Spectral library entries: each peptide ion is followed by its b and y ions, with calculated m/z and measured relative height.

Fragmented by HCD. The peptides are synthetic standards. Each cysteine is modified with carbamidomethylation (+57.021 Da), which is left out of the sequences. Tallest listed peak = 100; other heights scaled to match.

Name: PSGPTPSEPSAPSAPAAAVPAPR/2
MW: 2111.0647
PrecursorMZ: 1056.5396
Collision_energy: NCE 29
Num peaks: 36
175.1190 1 y1
185.0921 4 b2
242.1135 7 b3
272.1717 6 y2
339.1663 3 b4
343.2088 1 y3
440.2140 28 b5
440.2616 39 y4
537.2667 3 b6
539.3300 10 y5
552.8116 2 y12²⁺
610.3671 5 y6
624.2988 8 b7
680.3726 7 y15²⁺
681.4042 4 y7
752.4413 2 y8
753.3414 51 b8
836.9363 22 y18²⁺
849.4941 26 y9
920.5312 6 y10
935.9865 5 y20²⁺
937.4261 4 b10
964.4973 16 y21²⁺
1007.5632 3 y11
1008.0132 3 y22²⁺
1008.4633 21 b11
1104.6160 66 y12
1175.6531 10 y13
1192.5481 1 b13
1262.6852 6 y14
1359.7379 100 y15
1488.7805 8 y16
1573.7493 1 b18
1575.8125 4 y17
1672.8654 30 y18
1773.9130 2 y19

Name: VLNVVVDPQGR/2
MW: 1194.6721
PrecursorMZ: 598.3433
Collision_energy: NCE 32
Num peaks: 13
175.1190 3 y1
213.1598 24 b2
232.1404 1 y2
327.2027 52 b3
426.2711 17 b4
457.2518 100 y4
525.3395 5 b5
572.2787 16 y5
671.3471 50 y6
770.4155 73 y7
869.4839 19 y8
983.5269 30 y9
1096.6110 1 y10

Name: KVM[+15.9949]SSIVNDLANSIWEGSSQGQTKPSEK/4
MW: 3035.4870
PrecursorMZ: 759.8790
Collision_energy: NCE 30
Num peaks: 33
147.1128 32 y1
276.1554 4 y2
375.2061 9 b3
438.2364 7 b8²⁺
460.2402 82 y4
495.7499 43 b9²⁺
545.2804 7 y10²⁺
549.2701 12 b5
552.2919 8 b10²⁺
588.3351 19 y5
588.7964 8 y11²⁺
617.3071 49 y12²⁺
662.3542 79 b6
681.8284 31 y13²⁺
688.3480 17 b13²⁺
761.4226 48 b7
774.8681 100 y14²⁺
831.4101 38 y15²⁺
837.9296 8 b15²⁺
874.4629 32 y8
874.9261 33 y16²⁺
902.4509 9 b16²⁺
931.9476 26 y17²⁺
967.4661 52 y18²⁺
990.4924 93 b9
1002.5214 9 y9
1103.5765 10 b10
1174.6136 20 b11
1176.5854 16 y11
1233.6069 32 y12
1362.6495 20 y13
1375.6886 8 b13
1548.7289 17 y14

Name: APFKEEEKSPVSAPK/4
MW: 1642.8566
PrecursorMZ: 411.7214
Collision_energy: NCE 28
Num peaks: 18
147.1128 46 y1
169.0972 25 b2
244.1656 100 y2
299.6816 19 y6²⁺
315.2027 18 y3
349.5099 6 b9³⁺
402.2347 97 y4
492.5962 30 y13³⁺
501.3031 12 y5
523.7613 20 b9²⁺
524.9471 54 y14³⁺
572.2877 19 b10²⁺
573.3031 13 b5
598.3559 26 y6
600.8090 10 y11²⁺
664.8564 12 y12²⁺
685.3879 11 y7
738.3907 10 y13²⁺

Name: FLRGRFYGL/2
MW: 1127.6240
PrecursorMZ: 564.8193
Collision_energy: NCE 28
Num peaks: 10
132.1019 39 y1
189.1234 82 y2
261.1598 27 b2
315.6954 43 b5²⁺
352.1867 23 y3
389.2296 41 b6²⁺
417.2609 42 b3
470.7612 29 b7²⁺
499.2720 30 b8²⁺
712.3777 100 y6

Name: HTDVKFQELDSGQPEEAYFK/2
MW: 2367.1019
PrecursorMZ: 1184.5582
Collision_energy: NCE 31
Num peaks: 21
147.1128 6 y1
239.1139 29 b2
294.1812 25 y2
354.1408 45 b3
453.2092 59 b4
457.2445 35 y3
528.2817 36 y4
581.3042 27 b5
657.3243 23 y5
728.3726 20 b6
856.4312 19 b7
883.4196 100 y7
920.9210 6 b16²⁺
956.4396 25 b17²⁺
985.4738 25 b8
1007.9915 9 y17²⁺
1098.5579 19 b9
1155.5317 37 y10
1213.5848 25 b10
1383.6427 7 y12
1485.6969 22 b13

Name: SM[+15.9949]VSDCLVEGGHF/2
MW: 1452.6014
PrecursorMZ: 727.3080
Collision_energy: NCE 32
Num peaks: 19
166.0863 1 y1
235.0747 100 b2
303.1452 24 y2
334.1431 18 b3
360.1666 9 y3
417.1881 36 y4
421.1751 5 b4
536.2021 2 b5
546.2307 34 y5
610.2742 1 y11²⁺
645.2991 25 y6
696.2327 1 b6
758.3832 11 y7
809.3168 2 b7
908.3852 1 b8
918.4138 17 y8
1033.4408 16 y9
1120.4728 49 y10
1219.5413 30 y11

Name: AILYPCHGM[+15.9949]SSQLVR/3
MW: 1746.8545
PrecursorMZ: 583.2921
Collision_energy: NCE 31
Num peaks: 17
175.1190 5 y1
185.1284 22 b2
274.1874 1 y2
298.2125 8 b3
387.2714 1 y3
515.3300 1 y4
515.7585 11 y9²⁺
595.7739 8 y10²⁺
602.3621 1 y5
644.3003 100 y11²⁺
689.3940 3 y6
725.8319 36 y12²⁺
782.3740 20 y13²⁺
893.4509 8 y8
1030.5099 6 y9
1190.5405 2 y10
1287.5933 3 y11

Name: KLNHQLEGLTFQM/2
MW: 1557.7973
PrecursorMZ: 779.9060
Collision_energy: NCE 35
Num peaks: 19
150.0583 36 y1
242.1863 7 b2
278.1169 66 y2
356.2292 12 b3
367.7190 9 b6²⁺
425.1853 16 y3
432.2403 34 b7²⁺
460.7511 89 b8²⁺
493.2881 47 b4
517.2931 74 b9²⁺
567.8170 50 b10²⁺
621.3467 48 b5
641.3511 15 b11²⁺
734.4308 52 b6
863.4734 61 b7
920.4948 82 b8
1033.5789 100 b9
1134.6266 49 b10
1281.6949 28 b11

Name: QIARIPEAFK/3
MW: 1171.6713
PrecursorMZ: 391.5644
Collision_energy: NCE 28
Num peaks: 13
147.1128 76 y1
294.1812 35 y2
296.1605 36 y5²⁺
352.7025 3 y6²⁺
365.2183 38 y3
430.7531 16 y7²⁺
466.2716 100 y8²⁺
469.2881 4 b4
494.2609 24 y4
513.7902 19 b9²⁺
522.8137 23 y9²⁺
591.3137 67 y5
704.3978 5 y6

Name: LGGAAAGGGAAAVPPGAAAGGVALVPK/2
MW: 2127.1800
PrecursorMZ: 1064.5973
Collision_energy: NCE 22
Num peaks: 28
244.1656 11 y2
343.2340 3 y3
370.2085 1 b5
441.2456 3 b6
498.2671 2 b7
527.3552 2 y5
555.2885 4 b8
602.8561 1 y14²⁺
612.3100 3 b9
683.3471 10 b10
754.3842 10 b11
825.4213 19 b12
844.4781 1 y21²⁺
879.9967 1 y22²⁺
882.5407 1 y10
924.4897 73 b13
1010.5993 1 y12
1021.5425 1 b14
1107.6521 2 y13
1204.7048 100 y14
1246.6538 1 b17
1303.7732 10 y15
1374.8103 5 y16
1445.8475 5 y17
1516.8846 1 y18
1573.9060 1 y19
1687.9490 1 y21
1885.0291 1 b25

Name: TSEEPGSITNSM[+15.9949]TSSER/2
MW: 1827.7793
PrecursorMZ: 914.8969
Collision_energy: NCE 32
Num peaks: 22
175.1190 9 y1
189.0870 17 b2
304.1616 3 y2
318.1296 15 b3
391.1936 6 y3
447.1722 16 b4
478.2256 8 y4
579.2733 12 y5
688.2784 3 b7
691.8145 100 y13²⁺
726.3087 5 y6
756.3358 2 y14²⁺
801.3625 6 b8
813.3407 13 y7
864.3730 3 y16²⁺
927.3836 21 y8
1028.4313 49 y9
1141.5154 12 y10
1228.5474 10 y11
1285.5688 12 y12
1382.6216 59 y13
1511.6642 2 y14